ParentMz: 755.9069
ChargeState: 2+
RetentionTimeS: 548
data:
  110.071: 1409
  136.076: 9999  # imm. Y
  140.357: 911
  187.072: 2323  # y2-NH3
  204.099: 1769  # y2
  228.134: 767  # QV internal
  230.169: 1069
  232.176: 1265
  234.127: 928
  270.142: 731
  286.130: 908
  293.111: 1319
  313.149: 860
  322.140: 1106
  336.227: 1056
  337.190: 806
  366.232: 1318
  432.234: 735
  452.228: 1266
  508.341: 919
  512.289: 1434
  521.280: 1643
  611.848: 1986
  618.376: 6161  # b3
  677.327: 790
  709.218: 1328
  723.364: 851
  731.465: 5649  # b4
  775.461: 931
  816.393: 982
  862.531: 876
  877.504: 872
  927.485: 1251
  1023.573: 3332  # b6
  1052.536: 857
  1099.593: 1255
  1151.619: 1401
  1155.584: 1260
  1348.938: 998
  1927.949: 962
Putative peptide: [TMTpro]-AIEIYEQVGAN 0.99
PTMs: a TMTpro tag on the N-terminus; Elemental formula: C61[13C]7H108N14[15N]2O22; Share of listed intensity explained: 45%; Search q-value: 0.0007; From protein: Beta-soluble NSF attachment protein (NAPB, Q9H115); Location: 181-191; Precursor neutral mass: 1509.799 Da; Order taken from the database: A1-E3, Y5-E6, Q7-G9, A10-N11

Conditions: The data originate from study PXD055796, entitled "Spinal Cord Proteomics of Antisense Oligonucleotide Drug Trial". The sample was taken from Homo sapiens. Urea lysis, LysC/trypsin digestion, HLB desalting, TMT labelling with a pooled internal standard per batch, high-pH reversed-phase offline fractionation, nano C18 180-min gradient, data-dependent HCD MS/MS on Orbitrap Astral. The sample: run type: fraction series; material: spinal cord tissue; extract: high-pH reversed-phase peptide fraction; fraction: 58. Protease used: trypsin. Which instrument and fragmentation? Orbitrap Astral and HCD.